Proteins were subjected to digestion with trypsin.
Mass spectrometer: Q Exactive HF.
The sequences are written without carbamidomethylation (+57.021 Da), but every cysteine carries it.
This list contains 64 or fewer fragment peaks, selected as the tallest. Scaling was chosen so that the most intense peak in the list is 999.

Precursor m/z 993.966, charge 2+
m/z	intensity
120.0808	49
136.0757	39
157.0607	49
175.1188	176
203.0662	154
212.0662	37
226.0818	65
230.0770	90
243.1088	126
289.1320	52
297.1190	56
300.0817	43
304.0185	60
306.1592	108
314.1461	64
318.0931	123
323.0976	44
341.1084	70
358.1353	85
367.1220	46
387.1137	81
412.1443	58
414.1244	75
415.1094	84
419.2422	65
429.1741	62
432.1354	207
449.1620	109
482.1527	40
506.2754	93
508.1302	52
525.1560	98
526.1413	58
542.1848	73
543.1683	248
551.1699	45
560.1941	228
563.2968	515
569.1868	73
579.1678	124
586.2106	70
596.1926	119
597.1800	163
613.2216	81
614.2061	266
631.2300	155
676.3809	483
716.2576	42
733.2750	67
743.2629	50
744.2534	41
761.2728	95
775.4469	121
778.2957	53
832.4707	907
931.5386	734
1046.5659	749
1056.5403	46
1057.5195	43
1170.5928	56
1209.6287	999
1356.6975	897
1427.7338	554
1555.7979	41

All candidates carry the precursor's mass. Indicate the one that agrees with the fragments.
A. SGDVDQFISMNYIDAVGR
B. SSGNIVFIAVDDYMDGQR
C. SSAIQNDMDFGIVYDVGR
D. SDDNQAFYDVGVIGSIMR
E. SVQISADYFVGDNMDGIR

D, sequence SDDNQAFYDVGVIGSIMR. b and y ions that find a matching peak: 1 for A, 1 for B, 1 for C, 20 for D and 1 for E.

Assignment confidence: 99%
Annotation: 120.0808 is F immonium; 136.0757 is Y immonium; 175.1188 is y1; 203.0662 is b2; 230.0770 is int DN; 243.1088 is int NQ; 289.1320 is y2-NH3; 300.0817 is b3-H2O; 306.1592 is y2; 314.1461 is int NQA; 318.0931 is b3; 358.1353 is int DNQ; 414.1244 is b4-H2O; 415.1094 is b4-NH3; 419.2422 is y3; 429.1741 is int DNQA; 432.1354 is b4; 506.2754 is y4; 542.1848 is b5-H2O; 543.1683 is b5-NH3; 560.1941 is b5; 563.2968 is y5; 613.2216 is b6-H2O; 614.2061 is b6-NH3; 631.2300 is b6; 676.3809 is y6; 761.2728 is b7-NH3; 775.4469 is y7; 778.2957 is b7; 832.4707 is y8; 931.5386 is y9; 1046.5659 is y10; 1209.6287 is y11; 1356.6975 is y12; 1427.7338 is y13; 1555.7979 is y14